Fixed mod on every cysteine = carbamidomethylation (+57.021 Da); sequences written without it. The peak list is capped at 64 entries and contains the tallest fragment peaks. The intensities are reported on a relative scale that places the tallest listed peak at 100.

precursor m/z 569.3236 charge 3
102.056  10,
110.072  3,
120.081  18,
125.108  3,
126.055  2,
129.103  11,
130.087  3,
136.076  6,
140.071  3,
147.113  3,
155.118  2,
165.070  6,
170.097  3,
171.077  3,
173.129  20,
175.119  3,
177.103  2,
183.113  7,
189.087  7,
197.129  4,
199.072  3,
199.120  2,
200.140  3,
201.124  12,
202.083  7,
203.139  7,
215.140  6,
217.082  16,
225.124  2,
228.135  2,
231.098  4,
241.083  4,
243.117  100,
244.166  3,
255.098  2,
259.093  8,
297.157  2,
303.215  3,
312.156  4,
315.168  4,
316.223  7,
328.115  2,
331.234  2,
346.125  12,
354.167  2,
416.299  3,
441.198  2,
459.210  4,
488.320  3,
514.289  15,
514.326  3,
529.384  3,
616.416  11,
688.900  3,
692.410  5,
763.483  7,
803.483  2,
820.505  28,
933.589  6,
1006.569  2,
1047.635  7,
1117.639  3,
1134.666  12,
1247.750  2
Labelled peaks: 147.113 [y1 +K], 303.215 [y2 +R], 416.299 [y3 +L], 529.384 [y4 +L], 616.416 [y5 +S], 763.483 [y6 +F], 820.505 [y7 +G], 933.589 [y8 +L], 1047.635 [y9 +N], 1134.666 [y10 +S], 1247.750 [y11 +I], 688.900 [y12 2+ +E], 201.124 [b2 +LS], 459.210 [b4 +EE], 129.103 [y1-H2O], 130.087 [y1-NH3], 200.140 [y3-NH3 2+], 803.483 [y7-NH3], 1117.639 [y10-NH3], 183.113 [b2-H2O], 312.156 [b3-H2O], 441.198 [b4-H2O], 173.129 [a2], 297.157 [ISN-H2O internal], 315.168 [ISN internal], 328.115 [SEE-H2O internal], 346.125 [SEE internal], 102.056 [imm. E], 120.081 [imm. F]
Shortlist:
  LSEEISNLGFSLLRK: very high, 99%
Modified residues: none; Chemical formula: C76H128N20O24; Explained intensity: 45%; Bond coverage: 13 of 14; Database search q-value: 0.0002; Protein: Serpin family A member 10 (SERPINA10, A0A5F5Q4D2); Protein positions: 107-121

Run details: Taxon: Equus caballus. Sample details: material: synovial fluid; extract: ProteoMiner depleted. Enzyme used for proteolysis: trypsin. Instrument for these spectra: Q Exactive.